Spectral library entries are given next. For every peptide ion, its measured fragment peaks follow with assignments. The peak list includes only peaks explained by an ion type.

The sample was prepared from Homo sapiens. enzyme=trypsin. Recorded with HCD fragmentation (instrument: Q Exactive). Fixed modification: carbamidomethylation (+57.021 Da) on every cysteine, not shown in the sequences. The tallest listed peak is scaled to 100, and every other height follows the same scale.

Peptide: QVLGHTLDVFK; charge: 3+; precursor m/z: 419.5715
101.071 9 a1
110.072 20 Imm-H
120.081 100 Imm-F
129.102 17 y1-18
130.086 14 y1-17
147.113 21 y1
200.139 2 a2
210.124 2 b2-18
259.147 2 b5-18^2
294.182 8 y2
323.210 1 b3-18
328.186 5 internal LDV
330.167 5 internal TLD
380.227 2 b4-18
393.250 2 y3
421.232 5 y7-18^2
423.727 9 b8-18^2
449.741 5 y8-18^2
458.750 2 y8^2
508.280 2 y4
621.357 2 y5
722.411 6 y6
846.446 2 b8-18
847.432 2 b8-17
Conf.: very strong, 99%

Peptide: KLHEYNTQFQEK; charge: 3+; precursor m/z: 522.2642
101.071 16 Imm-Q
102.056 27 Imm-E
110.072 57 Imm-H
120.081 50 Imm-F
129.103 69 y1-18
130.087 30 y1-17
136.076 100 Imm-Y
147.113 53 y1
224.176 8 b2-18
249.097 10 internal HE-18
251.150 10 internal LH
258.109 8 internal QE
258.145 43 y2-18
267.109 34 internal HE
276.156 31 y2
361.235 9 b3-18
379.243 13 b3
384.688 29 b6-17^2
386.203 10 y3-18
387.184 14 y3-17
404.209 12 y3
434.713 10 b7-18^2
508.288 13 b4
551.283 86 y4
662.311 41 y10^2
679.342 28 y5
780.387 16 y6
785.390 13 b6
Conf.: very strong, 99%

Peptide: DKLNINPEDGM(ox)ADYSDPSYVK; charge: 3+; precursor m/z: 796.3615
129.102 36 y1-18
130.086 7 y1-17
136.076 35 Imm-Y
147.112 17 y1
205.064 7 internal GM(ox)
226.118 14 b2-18
227.101 6 b2-17
228.134 22 internal LN
246.181 14 y2
251.102 4 internal YS
329.220 4 a3
330.143 7 internal PSY-18
339.202 12 b3-18
341.147 4 internal NPE
342.130 13 internal PED
348.154 12 internal PSY
357.214 4 b3
409.245 4 y3
447.225 5 internal PSYV
454.230 5 b4-17
471.255 10 b4
496.271 6 y4
556.340 4 a5
584.339 15 b5
593.330 100 y5
681.355 12 b6-17
698.379 13 b6
708.354 6 y6
787.854 5 b14-18^2
845.354 6 y15^2
958.446 18 y8
1073.471 19 y9
1144.509 15 y10
Conf.: very strong, 99%